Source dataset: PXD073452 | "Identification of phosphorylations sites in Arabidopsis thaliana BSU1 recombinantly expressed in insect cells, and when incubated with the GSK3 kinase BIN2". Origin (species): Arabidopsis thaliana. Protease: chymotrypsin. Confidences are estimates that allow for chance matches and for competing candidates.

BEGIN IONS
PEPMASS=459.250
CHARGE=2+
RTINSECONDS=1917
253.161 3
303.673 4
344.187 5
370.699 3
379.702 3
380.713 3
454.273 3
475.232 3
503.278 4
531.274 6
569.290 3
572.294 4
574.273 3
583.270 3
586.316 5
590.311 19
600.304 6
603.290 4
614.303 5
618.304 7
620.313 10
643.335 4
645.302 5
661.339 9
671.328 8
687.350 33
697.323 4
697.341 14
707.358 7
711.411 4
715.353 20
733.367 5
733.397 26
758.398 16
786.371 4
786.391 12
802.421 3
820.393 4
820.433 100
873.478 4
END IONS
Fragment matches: 620.313 -> y5, 733.397 -> y6, 820.433 -> y7, 454.273 -> b4, 614.303 -> b5, 715.353 -> b6, 786.391 -> b7, 603.290 -> y5-NH3, 802.421 -> y7-H2O, 697.341 -> b6-H2O, 758.398 -> a7
Rank 1: PSLRC(cam)TAL - 99%
PTMs: carbamidomethylation on C5; Chemical formula: C38H68N12O12S; Theoretical neutral mass: 916.4800 Da; Intensity explained: 55%; Cleavages seen: 7 of 7; Residues the ladder does not order: none